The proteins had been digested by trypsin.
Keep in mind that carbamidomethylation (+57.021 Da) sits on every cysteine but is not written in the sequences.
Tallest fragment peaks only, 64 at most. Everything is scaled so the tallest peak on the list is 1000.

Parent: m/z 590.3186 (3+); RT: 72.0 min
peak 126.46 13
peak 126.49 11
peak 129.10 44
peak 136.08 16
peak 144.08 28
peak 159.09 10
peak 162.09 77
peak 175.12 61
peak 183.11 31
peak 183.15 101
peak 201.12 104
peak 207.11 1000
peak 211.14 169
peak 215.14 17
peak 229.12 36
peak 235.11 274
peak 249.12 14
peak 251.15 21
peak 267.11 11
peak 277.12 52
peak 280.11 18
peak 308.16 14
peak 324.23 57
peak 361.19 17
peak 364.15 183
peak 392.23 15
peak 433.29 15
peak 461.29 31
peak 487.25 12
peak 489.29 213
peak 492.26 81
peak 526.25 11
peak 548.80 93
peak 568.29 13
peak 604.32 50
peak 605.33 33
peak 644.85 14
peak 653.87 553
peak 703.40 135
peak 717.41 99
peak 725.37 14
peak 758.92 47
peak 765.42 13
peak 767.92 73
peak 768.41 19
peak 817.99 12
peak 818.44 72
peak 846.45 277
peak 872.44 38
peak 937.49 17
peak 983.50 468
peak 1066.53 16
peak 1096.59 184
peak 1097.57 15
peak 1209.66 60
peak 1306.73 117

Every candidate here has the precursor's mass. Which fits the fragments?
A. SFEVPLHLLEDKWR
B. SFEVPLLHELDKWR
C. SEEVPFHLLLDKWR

Option B, SFEVPLLHELDKWR.

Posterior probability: 99%
Assigned peaks:
mz,ion
159.09,imm W
175.12,y1
183.15,internal PL-CO
201.12,internal EV-CO
207.11,a2
211.14,internal PL
229.12,internal EV
235.11,b2
249.12,internal FE-CO
251.15,internal LH
267.11,internal HE
277.12,internal FE
324.23,internal PLL
361.19,y2
364.15,b3
461.29,internal PLLH
489.29,y3
492.26,y7(2+)
548.80,y8(2+)
604.32,y4
605.33,y9(2+)
653.87,y10(2+)
703.40,y11(2+)
717.41,y5
758.92,y12-H2O(2+)
767.92,y12(2+)
846.45,y6
983.50,y7
1096.59,y8
1306.73,y10